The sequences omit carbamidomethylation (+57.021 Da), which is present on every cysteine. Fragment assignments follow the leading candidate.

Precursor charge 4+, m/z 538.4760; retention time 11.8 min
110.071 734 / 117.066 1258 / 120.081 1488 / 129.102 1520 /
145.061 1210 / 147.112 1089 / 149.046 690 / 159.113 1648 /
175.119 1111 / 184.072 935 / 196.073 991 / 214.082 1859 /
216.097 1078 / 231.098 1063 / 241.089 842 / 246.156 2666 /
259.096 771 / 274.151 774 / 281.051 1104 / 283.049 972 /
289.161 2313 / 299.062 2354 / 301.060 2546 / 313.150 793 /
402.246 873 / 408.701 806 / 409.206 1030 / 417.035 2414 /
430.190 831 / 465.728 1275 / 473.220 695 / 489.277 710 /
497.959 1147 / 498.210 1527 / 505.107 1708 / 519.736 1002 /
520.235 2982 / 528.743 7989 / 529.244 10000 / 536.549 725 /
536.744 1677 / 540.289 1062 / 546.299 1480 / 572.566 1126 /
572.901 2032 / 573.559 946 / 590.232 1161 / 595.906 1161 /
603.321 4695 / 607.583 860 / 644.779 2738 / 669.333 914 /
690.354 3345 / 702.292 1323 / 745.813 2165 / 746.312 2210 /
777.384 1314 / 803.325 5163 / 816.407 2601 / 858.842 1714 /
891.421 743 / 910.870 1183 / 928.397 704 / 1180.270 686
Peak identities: 175.12 (y1), 274.15 (y4++), 536.74 (y9++), 644.78 (y11++), 430.19 (y11+++), 702.29 (y12++), 745.81 (y13++), 803.33 (y14++), 910.87 (y16++), 607.58 (y16+++), 145.06 (b2), 858.84 (y15-NH3++), 214.08 (b3-H2O), 313.15 (b4-H2O), 117.07 (a2), 110.07 (imm H), 746.31 (y13++ isotope)
Potential peptides:
  GSSVSQDSDSEGHSEDSERR 90%
Modifications: none
Molecular formula: C80H127N29O41
Theoretical neutral mass: 2149.8744 Da
Error: +0.2 ppm
Share of listed intensity explained: 25%
Backbone bonds with an ion: 9 of 19
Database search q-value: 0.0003
Protein's organism: Homo sapiens
Precursor neutral mass: 2149.875 Da
Stretches of unproven order: G1-S2, S3-V4, S5-Q6, S10-E11, G12-D16, S17-R19

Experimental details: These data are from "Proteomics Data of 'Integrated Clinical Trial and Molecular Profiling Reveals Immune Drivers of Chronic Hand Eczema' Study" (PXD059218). The sample analysed here came from Homo sapiens. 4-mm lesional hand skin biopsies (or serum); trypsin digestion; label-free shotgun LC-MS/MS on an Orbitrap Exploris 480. Sample details: material: skin. Proteins were cut into peptides with trypsin. Fragment spectra were generated by HCD and measured on Orbitrap Exploris 480.